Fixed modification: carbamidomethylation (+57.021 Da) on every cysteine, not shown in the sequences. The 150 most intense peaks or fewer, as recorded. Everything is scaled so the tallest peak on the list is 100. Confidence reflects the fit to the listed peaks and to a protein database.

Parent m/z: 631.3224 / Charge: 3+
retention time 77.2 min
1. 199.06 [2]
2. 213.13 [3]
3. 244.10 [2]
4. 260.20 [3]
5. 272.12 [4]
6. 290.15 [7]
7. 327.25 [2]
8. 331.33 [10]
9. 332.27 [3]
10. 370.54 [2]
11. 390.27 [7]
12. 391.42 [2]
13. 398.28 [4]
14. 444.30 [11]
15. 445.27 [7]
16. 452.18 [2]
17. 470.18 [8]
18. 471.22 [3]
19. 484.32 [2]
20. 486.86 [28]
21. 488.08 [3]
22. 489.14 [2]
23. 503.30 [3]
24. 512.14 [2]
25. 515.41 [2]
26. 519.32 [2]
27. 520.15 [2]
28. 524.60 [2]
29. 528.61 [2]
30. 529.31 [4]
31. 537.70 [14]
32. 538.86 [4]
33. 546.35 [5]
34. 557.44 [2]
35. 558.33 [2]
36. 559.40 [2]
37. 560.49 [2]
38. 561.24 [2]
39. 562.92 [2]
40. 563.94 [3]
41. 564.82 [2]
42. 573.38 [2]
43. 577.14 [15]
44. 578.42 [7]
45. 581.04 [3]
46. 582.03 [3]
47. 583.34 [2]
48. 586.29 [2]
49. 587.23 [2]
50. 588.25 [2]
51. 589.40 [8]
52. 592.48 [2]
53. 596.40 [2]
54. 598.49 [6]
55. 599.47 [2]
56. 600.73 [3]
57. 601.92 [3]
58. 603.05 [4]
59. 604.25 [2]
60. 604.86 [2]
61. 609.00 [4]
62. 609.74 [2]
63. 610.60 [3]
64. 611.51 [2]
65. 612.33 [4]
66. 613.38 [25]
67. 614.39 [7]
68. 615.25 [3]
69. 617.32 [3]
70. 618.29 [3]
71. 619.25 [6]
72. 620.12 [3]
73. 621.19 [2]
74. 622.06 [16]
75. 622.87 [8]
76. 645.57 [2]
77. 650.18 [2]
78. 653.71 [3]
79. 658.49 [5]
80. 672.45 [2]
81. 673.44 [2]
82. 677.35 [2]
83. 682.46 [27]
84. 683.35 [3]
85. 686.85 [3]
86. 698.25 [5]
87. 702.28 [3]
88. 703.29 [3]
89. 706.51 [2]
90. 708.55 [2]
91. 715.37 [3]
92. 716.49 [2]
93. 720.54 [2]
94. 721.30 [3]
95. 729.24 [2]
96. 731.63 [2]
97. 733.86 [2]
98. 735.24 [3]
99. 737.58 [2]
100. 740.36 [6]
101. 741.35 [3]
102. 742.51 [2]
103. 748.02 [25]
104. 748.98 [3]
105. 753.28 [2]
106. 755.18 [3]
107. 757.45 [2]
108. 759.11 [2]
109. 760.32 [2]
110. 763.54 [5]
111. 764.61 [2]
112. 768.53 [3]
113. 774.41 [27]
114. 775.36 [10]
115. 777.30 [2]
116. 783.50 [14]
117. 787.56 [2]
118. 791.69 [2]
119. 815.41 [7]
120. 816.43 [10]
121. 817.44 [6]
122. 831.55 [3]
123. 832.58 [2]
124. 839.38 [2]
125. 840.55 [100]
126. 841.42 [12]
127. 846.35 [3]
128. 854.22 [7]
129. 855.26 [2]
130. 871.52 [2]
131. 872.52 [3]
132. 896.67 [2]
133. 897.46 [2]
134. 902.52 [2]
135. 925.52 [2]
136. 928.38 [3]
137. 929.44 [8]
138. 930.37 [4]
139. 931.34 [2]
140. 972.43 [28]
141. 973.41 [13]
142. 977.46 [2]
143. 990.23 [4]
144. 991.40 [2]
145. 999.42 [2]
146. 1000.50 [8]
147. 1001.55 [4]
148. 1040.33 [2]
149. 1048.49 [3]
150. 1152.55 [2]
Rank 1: VINAMGEPIKVYGETDR
How sure: very high
Not ruled out: none
Formula: C82H134N22O27S
Calculated monoisotopic mass: 1890.9509 Da
Precursor error: -2.9 ppm
Matched intensity: 31%
Bond coverage: 7 of 16
Species: Magallana gigas
Measured neutral mass: 1890.945 Da
Order not shown by the fragments: V1-I2, G6-E7, P8-V11, Y12-T15, D16-R17
Fragment annotation: b2 (213.13); y2 (290.15); b4 (398.28); b5 (529.31); y5 or b11^2 (577.14); y10^2 (589.40); y12^2 (682.46); b7 (715.37); y6 (740.36); y6 M+1 (741.35); y13^2 (748.02); y14-H2O^2 (774.41); y14^2 (783.50); y15^2 (840.55)

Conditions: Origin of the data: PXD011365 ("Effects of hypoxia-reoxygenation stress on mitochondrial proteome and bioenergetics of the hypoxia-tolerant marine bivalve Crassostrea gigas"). The specimen is from Magallana gigas. Recorded for this sample: material: gill mitochondria; extract: phosphoprotein-enriched mitochondrial proteins. The sample was digested using trypsin. Fragmentation = CID. Low-resolution MS/MS; allow 0.5 m/z on fragment masses.